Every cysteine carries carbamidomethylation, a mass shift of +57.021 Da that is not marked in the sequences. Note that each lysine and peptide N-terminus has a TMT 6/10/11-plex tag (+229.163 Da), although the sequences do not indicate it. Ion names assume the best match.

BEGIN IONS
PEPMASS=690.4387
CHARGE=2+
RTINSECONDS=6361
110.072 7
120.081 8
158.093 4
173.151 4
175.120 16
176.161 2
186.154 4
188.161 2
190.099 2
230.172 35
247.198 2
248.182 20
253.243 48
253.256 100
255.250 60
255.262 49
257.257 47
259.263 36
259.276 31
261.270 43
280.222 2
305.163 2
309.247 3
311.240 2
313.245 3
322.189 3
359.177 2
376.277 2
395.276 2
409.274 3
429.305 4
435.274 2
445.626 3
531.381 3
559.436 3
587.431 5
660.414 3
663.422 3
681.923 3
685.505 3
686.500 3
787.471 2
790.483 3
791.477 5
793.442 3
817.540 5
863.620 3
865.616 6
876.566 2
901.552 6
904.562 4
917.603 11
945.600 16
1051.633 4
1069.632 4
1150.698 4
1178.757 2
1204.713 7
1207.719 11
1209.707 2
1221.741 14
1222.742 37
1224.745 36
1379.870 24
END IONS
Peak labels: y1+ 175.120 | y2+ 322.189 | y3+ 435.274 | y6+ 793.442 | b1+ 587.431 | b2+ 686.500 | b3+ 817.540 | b4+ 945.600 | y1-NH3+ 158.093 | y2-NH3+ 305.163 | a1+ 559.436 | a4+ 917.603 | p-NH3++ 681.923 | p+ 1379.870 | imm. F 120.081 | tag ion 230.172
ID: KVMQLFR
P(correct): 0.90
Mods: only the fixed ones; Elemental formula: C58[13C]8H112N14[15N]2O13S; Precursor mass error: +7.5 ppm; Matched intensity: 18%; Bond coverage: 6 of 6; Protein match: Large ribosomal subunit protein uL30 (MGAL_10B033177, A0A8B6E6I0); Residues: 115-121; Organism: Mytilus galloprovincialis; Observed mass: 1378.863 Da; Order taken from the database: none

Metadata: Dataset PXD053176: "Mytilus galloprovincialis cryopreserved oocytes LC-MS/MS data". Sampled organism(s): Mytilus galloprovincialis. The sample: material: oocytes; multiplexed conditions: seawater control, DMSO 1.5 M, ethylene glycol 1.5 M, each cryoprotectant with flash freezing or monitored slow freezing; fraction: 8. The digesting enzyme was trypsin. Spectrometer: LTQ Orbitrap Elite.